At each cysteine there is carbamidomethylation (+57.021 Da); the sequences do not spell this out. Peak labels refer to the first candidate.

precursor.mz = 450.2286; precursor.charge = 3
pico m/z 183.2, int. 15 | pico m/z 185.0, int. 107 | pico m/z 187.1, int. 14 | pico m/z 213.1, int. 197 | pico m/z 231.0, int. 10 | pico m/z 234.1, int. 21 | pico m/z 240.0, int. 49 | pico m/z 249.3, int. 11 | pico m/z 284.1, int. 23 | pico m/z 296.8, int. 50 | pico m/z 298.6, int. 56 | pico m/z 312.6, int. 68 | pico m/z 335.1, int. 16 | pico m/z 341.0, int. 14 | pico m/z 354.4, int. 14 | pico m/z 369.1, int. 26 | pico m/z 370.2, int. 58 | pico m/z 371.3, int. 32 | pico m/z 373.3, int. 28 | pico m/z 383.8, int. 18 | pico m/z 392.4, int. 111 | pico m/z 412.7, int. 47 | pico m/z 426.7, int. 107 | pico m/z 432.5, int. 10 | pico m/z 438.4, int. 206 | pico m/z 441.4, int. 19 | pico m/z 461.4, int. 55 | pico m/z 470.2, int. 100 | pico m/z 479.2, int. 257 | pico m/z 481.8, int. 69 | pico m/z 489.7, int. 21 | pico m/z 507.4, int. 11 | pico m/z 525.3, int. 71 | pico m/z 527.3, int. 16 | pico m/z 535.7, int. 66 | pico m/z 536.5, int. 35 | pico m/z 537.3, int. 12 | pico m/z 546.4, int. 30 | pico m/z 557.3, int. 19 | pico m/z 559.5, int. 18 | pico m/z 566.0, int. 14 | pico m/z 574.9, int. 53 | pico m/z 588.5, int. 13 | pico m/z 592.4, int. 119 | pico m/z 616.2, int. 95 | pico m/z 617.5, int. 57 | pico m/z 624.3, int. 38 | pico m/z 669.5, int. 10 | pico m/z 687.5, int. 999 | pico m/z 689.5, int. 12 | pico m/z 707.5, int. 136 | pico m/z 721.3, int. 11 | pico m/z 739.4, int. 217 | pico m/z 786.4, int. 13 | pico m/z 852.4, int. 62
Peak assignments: y2 = 234.1, y6++ = 296.8, b4-H2O = 369.1, y4 = 392.4, b8-H2O++ = 426.7, y5-H2O = 461.4, b9-H2O++ = 470.2, y5 or b9++ = 479.2, y9++ = 481.8, b5-H2O = 525.3, y10++ = 546.4, y11++ = 574.9, y6 = 592.4, b6-H2O = 624.3, y7 = 707.5, b7-H2O = 739.4, b8-H2O = 852.4
Sequences that fit:
  EAGERVDISGTSK	0.99
Explained intensity: 39%
Backbone bonds with an ion: 7 of 12
Precursor neutral mass: 1347.664 Da

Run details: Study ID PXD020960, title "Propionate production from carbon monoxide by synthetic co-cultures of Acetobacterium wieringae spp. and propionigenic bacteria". Organisms in this study: Acetobacterium wieringae and Anaerotignum neopropionicum DSM 3847. Recorded for this sample: strain: Acetobacterium wieringae strain JM + Anaerotignum neopropionicum DSM 3847; material: cell pellet; treatment: carbon monoxide with 20 mM acetate; medium: basal medium with 1 mM formate, 0.1 g/L yeast extract, 20 mM acetate, CO/N2/CO2 (50:30:20) headspace; time: day 15; extract: SDS lysate, in-gel trypsin digest; fraction: gel slice 3. Proteins were subjected to digestion with trypsin. Instrument and fragmentation method: LTQ Orbitrap, CID. Fragment m/z values are accurate only to about 0.5.